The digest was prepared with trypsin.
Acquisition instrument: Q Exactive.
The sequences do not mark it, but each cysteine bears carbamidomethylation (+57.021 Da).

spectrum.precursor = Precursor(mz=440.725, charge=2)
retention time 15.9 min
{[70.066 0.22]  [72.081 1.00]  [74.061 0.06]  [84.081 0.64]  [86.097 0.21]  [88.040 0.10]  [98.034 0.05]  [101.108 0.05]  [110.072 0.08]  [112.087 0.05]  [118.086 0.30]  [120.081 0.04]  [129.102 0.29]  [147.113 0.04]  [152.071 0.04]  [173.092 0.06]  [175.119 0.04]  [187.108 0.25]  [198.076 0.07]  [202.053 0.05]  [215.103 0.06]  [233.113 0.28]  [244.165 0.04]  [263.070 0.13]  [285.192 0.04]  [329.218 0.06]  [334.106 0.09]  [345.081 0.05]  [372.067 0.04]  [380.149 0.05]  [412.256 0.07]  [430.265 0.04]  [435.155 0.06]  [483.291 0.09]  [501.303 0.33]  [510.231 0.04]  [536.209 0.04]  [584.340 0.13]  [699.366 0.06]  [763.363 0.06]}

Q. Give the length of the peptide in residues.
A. Peptide length = 8 residues.

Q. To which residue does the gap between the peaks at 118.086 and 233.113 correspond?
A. Observed 115.027, residue mass 115.027, matched to aspartate (D).

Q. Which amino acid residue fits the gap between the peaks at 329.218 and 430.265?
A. Observed difference: 101.047. Matching residue: threonine (T). Residue mass: 101.048.

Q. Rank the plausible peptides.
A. {"KTVTAM(+15.99)DV": "almost certain"}

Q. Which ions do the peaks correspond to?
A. 72.08 is immonium V, 74.06 is immonium T, 84.08 is immonium K-NH3, 88.04 is immonium D, 101.11 is a1, 118.09 is y1, 173.09 is TA internal, 215.10 is y2-H2O, 233.11 is y2, 263.07 is M(+15.99)D internal, 329.22 is b3, 334.11 is AM(+15.99)D internal, 380.15 is y3, 412.26 is b4-H2O, 430.27 is b4, 435.16 is TAM(+15.99)D internal, 483.29 is b5-H2O, 501.30 is b5, 584.34 is b6-CH4SO, 699.37 is b7-CH4SO, 763.36 is b7

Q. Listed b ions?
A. b3, b4, b5 and b7.